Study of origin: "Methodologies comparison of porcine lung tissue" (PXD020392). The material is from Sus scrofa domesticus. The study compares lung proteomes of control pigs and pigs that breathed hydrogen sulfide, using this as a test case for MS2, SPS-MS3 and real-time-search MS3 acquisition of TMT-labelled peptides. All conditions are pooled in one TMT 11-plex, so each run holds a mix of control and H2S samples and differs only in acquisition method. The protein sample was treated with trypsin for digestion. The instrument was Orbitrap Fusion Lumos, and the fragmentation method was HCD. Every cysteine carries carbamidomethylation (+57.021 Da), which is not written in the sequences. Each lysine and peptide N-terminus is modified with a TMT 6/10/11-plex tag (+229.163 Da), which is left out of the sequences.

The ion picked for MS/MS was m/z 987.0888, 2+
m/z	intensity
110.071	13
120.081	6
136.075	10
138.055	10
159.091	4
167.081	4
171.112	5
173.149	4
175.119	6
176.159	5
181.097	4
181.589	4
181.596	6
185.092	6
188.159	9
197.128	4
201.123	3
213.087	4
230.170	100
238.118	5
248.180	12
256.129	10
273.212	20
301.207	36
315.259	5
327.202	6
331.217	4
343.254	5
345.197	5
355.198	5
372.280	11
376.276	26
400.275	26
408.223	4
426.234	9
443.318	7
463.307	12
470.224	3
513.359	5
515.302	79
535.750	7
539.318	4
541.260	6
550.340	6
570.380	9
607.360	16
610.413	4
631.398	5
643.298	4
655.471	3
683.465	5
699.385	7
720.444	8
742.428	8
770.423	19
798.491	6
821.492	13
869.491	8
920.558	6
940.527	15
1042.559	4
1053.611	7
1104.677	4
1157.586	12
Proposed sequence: AVDPSAVALVTLGSSK
How sure: 99%
Mods: only the fixed ones
Error: +1.0 ppm
Bond coverage: 14 of 15
Observed mass: 1972.163 Da
Peak assignments:
110.071	13	none
120.081	6	none
136.075	10	none
138.055	10	none
159.091	4	none
167.081	4	int. PS-H2O
171.112	5	int. AV
173.149	4	none
175.119	6	none
176.159	5	none
181.097	4	none
181.589	4	none
181.596	6	none
185.092	6	int. PS
188.159	9	none
197.128	4	none
201.123	3	int. VT
213.087	4	int. DP
230.170	100	tag ion
238.118	5	int. PSA-H2O
248.180	12	none
256.129	10	int. PSA
273.212	20	a1
301.207	36	b1
315.259	5	none
327.202	6	none
331.217	4	none
343.254	5	none
345.197	5	none
355.198	5	int. PSAV
372.280	11	a2
376.276	26	y1
400.275	26	b2
408.223	4	none
426.234	9	int. PSAVA
443.318	7	none
463.307	12	y2
470.224	3	none
513.359	5	none
515.302	79	b3
535.750	7	none
539.318	4	int. PSAVAL
541.260	6	none
550.340	6	y3
570.380	9	none
607.360	16	y4
610.413	4	none
631.398	5	none
643.298	4	none
655.471	3	none
683.465	5	none
699.385	7	b5
720.444	8	y5
742.428	8	a6
770.423	19	b6
798.491	6	none
821.492	13	y6
869.491	8	b7
920.558	6	y7
940.527	15	b8
1042.559	4	none
1053.611	7	b9
1104.677	4	y9
1157.586	12	none